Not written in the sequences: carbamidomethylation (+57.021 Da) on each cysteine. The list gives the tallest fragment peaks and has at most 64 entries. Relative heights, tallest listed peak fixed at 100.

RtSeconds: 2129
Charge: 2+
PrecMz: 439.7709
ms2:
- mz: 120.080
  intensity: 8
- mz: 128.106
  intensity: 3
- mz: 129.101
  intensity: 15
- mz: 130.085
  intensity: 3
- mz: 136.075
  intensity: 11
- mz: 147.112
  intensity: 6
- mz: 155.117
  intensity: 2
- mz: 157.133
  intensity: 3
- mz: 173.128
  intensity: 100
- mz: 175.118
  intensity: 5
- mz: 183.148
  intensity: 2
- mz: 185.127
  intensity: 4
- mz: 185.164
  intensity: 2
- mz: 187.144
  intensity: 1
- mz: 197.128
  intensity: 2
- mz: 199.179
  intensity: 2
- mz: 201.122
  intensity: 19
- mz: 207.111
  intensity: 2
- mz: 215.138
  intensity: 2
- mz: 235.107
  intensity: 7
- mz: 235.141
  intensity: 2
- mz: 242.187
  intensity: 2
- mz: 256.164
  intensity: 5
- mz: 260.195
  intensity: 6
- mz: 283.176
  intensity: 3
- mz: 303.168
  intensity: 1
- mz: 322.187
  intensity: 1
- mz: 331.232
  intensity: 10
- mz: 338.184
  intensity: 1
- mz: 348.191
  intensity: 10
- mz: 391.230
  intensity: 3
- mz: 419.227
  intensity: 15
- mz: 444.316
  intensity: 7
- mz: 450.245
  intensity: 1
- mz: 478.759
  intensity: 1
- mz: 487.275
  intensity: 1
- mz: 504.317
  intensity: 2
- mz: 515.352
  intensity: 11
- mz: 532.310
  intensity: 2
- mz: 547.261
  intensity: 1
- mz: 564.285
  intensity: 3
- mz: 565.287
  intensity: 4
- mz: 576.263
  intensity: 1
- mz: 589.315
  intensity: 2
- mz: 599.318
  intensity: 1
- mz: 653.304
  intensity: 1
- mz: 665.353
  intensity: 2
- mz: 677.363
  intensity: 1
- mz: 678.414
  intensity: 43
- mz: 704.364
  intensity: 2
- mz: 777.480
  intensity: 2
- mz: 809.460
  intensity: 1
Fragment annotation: y1+ (147.11), y2+ (260.20), y3+ (331.23), y4+ (444.32), y5+ (515.35), y6+ (678.41), y7+ (777.48), b2+ (201.12), y1-H2O+ (129.10), y1-NH3+ (130.09), y2-H2O+ (242.19), a2+ (173.13), int(AI-CO) (157.13), int(AI) (185.13), int(YA-CO) (207.11), int(YA) (235.11), int(AIA) (256.16), int(YAI) (348.19), int(YAIA) (419.23), Y immonium (136.08)
Plausible peptides:
  TVYAIALK (firm, 99%)
Formula: C42H71N9O11
Bond coverage: 7 of 7
Order taken from the database: none

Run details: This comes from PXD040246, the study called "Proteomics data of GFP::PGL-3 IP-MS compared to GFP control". Organism: Caenorhabditis elegans. Digest: trypsin. Which instrument and fragmentation? Orbitrap Exploris 480 and HCD.